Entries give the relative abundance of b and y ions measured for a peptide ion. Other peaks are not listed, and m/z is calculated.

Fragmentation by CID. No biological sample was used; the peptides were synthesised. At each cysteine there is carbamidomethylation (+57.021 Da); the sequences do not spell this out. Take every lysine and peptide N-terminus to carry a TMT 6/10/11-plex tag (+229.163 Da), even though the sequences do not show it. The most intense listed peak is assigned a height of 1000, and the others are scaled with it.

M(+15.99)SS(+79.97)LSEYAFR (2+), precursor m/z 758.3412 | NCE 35
[1341.564] 160 <b9>
[1194.495] 100 <b8>
[1139.477] 270 <y9>
[1123.458] 240 <b7>
[1052.445] 140 <y8>
[960.395] 220 <b6>
[885.446] 1000 <y7>
[831.352] 30 <b5>
[772.362] 450 <y6>
[744.320] 50 <b4>
[685.330] 430 <y5>
[631.236] 80 <b3>
[570.242] 270 <y9^2+>
[556.288] 820 <y4>
[526.726] 40 <y8^2+>
[464.238] 100 <b2>
[443.227] 30 <y7^2+>
[393.224] 250 <y3>
[386.685] 40 <y6^2+>
[377.206] 310 <b1>
[343.169] 90 <y5^2+>
[322.187] 120 <y2>

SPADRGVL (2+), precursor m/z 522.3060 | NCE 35
[912.510] 10 <b7>
[727.410] 930 <y7>
[630.357] 20 <y6>
[600.319] 1000 <b4>
[559.320] 30 <y5>
[485.292] 110 <b3>
[456.759] 380 <b7^2+>
[444.293] 970 <y4>
[414.255] 20 <b2>
[407.224] 170 <b6^2+>
[378.714] 540 <b5^2+>
[364.208] 90 <y7^2+>
[317.202] 390 <b1>
[315.682] 20 <y6^2+>
[288.192] 20 <y3>
[231.170] 30 <y2>

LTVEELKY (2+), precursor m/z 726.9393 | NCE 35
[1110.624] 250 <y7>
[1009.577] 100 <y6>
[914.540] 80 <b6>
[910.508] 150 <y5>
[801.456] 150 <b5>
[781.466] 130 <y4>
[672.413] 140 <b4>
[652.423] 140 <y3>
[636.402] 1000 <b7^2+>
[543.370] 810 <b3>
[539.339] 100 <y2>
[444.302] 130 <b2>
[343.254] 110 <b1>

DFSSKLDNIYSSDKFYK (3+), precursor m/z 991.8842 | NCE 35
[1930.980] 214 <b13>
[1837.974] 18 <y11>
[1722.947] 214 <y10>
[1641.889] 54 <b10>
[1608.904] 54 <y9>
[1495.820] 143 <y8>
[1478.826] 89 <b9>
[1365.741] 89 <b8>
[1332.756] 214 <y7>
[1315.228] 179 <y16^2+>
[1299.688] 214 <b16^2+>
[1251.698] 625 <b7>
[1245.724] 89 <y6>
[1241.693] 125 <y15^2+>
[1218.157] 179 <b15^2+>
[1198.177] 89 <y14^2+>
[1158.692] 54 <y5>
[1154.661] 89 <y13^2+>
[1144.623] 161 <b14^2+>
[1136.672] 89 <b6>
[1043.665] 411 <y4>
[1023.588] 54 <b5>
[976.032] 125 <y12^2+>
[965.994] 286 <b13^2+>
[919.490] 143 <y11^2+>
[908.480] 107 <b12^2+>
[864.964] 71 <b11^2+>
[861.977] 1000 <y10^2+>
[821.448] 196 <b10^2+>
[804.956] 89 <y9^2+>
[748.414] 161 <y8^2+>
[739.916] 161 <b9^2+>
[686.407] 161 <y3>
[683.374] 357 <b8^2+>
[666.882] 71 <y7^2+>
[666.330] 125 <b4>
[626.353] 696 <b7^2+>
[623.366] 89 <y6^2+>
[579.850] 36 <y5^2+>
[579.298] 71 <b3>
[568.839] 54 <b6^2+>
[539.339] 143 <y2>
[522.336] 910 <y4^2+>
[512.297] 54 <b5^2+>
[492.266] 54 <b2>
[376.276] 214 <y1>
[345.197] 107 <b1>

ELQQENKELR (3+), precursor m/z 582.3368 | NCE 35
[971.500] 20 <b6>
[888.546] 10 <y5>
[857.457] 110 <b5>
[785.946] 340 <b9^2+>
[774.503] 20 <y4>
[729.404] 1000 <b8^2+>
[728.414] 50 <b4>
[693.899] 170 <y9^2+>
[664.882] 160 <b7^2+>
[637.357] 30 <y8^2+>
[600.355] 110 <b3>
[573.327] 120 <y7^2+>
[509.298] 10 <y6^2+>
[472.297] 110 <b2>
[444.777] 240 <y5^2+>
[417.246] 10 <y3>
[387.755] 20 <y4^2+>
[359.213] 80 <b1>
[288.203] 380 <y2>
[175.119] 50 <y1>

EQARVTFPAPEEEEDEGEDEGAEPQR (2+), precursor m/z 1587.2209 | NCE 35
[1957.934] 1000 <b15>
[1944.758] 90 <y17>
[1842.907] 60 <b14>
[1718.662] 100 <y15>
[1713.865] 180 <b13>
[1460.577] 80 <y13>
[1455.779] 200 <b11>
[1408.118] 40 <y25^2+>
[1387.609] 20 <b23^2+>
[1331.535] 90 <y12>
[1326.737] 30 <b10>
[1323.088] 50 <b22^2+>
[1287.569] 20 <b21^2+>
[1259.059] 60 <b20^2+>
[1230.520] 50 <y22^2+>
[1229.684] 20 <b9>
[1216.508] 820 <y11>
[1194.537] 80 <b19^2+>
[1158.647] 30 <b8>
[1137.024] 30 <b18^2+>
[1130.462] 20 <y20^2+>
[1087.465] 130 <y10>
[1072.503] 50 <b17^2+>
[1061.594] 70 <b7>
[1030.444] 30 <y9>
[979.471] 30 <b15^2+>
[972.883] 40 <y17^2+>
[901.401] 110 <y8>
[795.314] 10 <y14^2+>
[786.374] 330 <y7>
[714.410] 20 <b4>
[657.331] 110 <y6>
[600.310] 30 <y5>
[558.308] 20 <b3>
[487.271] 20 <b2>

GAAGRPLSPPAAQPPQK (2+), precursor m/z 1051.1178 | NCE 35
[1744.007] 40 <y15>
[1725.960] 60 <b16>
[1672.970] 20 <y14>
[1615.948] 10 <y13>
[1500.848] 20 <b14>
[1459.847] 150 <y12>
[1403.796] 930 <b13>
[1275.737] 150 <b12>
[1249.710] 50 <y10>
[1204.700] 60 <b11>
[1162.678] 230 <y9>
[1065.625] 20 <y8>
[1036.610] 50 <b9>
[968.573] 20 <y7>
[939.557] 190 <b8>
[908.026] 30 <y16^2+>
[897.536] 70 <y6>
[872.507] 50 <y15^2+>
[863.484] 40 <b16^2+>
[852.525] 70 <b7>
[836.988] 30 <y14^2+>
[826.498] 50 <y5>
[808.478] 50 <y13^2+>
[750.928] 30 <b14^2+>
[702.401] 70 <b13^2+>
[698.440] 1000 <y4>
[681.901] 10 <y11^2+>
[642.388] 80 <b5>
[638.372] 20 <b12^2+>
[625.359] 30 <y10^2+>
[602.854] 20 <b11^2+>
[601.387] 140 <y3>
[504.334] 60 <y2>
[486.287] 20 <b4>
[429.266] 10 <b3>
[376.276] 60 <y1>